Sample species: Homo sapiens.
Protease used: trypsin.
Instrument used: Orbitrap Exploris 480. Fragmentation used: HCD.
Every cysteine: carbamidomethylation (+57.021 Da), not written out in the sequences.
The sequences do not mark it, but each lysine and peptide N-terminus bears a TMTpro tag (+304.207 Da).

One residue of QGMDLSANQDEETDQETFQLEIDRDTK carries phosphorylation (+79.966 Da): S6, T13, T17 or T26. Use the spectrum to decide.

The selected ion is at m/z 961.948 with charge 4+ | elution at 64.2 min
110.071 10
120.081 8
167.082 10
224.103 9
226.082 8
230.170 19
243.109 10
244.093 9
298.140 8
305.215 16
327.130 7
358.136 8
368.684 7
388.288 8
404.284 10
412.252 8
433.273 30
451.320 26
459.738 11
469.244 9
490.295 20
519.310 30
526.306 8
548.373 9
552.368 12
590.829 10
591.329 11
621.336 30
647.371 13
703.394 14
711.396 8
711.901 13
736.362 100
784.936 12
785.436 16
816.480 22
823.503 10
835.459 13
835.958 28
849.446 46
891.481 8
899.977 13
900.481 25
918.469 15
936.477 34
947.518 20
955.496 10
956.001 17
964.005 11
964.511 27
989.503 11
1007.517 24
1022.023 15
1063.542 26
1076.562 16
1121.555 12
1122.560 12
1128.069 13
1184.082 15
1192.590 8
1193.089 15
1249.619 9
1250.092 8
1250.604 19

Looking at y11^2 at 835.459, y12^2 at 899.977 and y13^2 at 964.005, the match is with T13, not with T17. b6 at 936.477, b7 at 1007.517 and b8 at 1121.555 can be explained by T13 but not by S6. A fit to y8^2 at 647.371, y11^2 at 835.459 and y12^2 at 899.977 is obtained with T13 and not with T26. site: T13 | peptide: QGMDLSANQDEET[Phospho]DQETFQLEIDRDTK.

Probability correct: 0.98
Ion assignments: 120.081 F immonium; 243.109 internal NQ; 244.093 internal QD; 305.215 intact tag; 358.136 internal NQD; 412.252 y4^2; 433.273 b1; 451.320 y1; 490.295 b2; 526.306 y6^2; 552.368 y2; 590.829 y7^2; 591.329 y7^2 isotope; 621.336 b3; 647.371 y8^2; 711.396 y9^2; 711.901 y9^2 isotope; 736.362 b4; 784.936 y10^2; 785.436 y10^2 isotope; 823.503 y4; 835.459 y11^2; 849.446 b5; 899.977 y12^2; 900.481 y12^2 isotope; 918.469 b6-18; 936.477 b6; 955.496 y13-17^2; 956.001 y13-17^2 isotope; 964.005 y13^2; 989.503 b7-18; 1007.517 b7; 1121.555 b8; 1122.560 b8 isotope; 1249.619 b9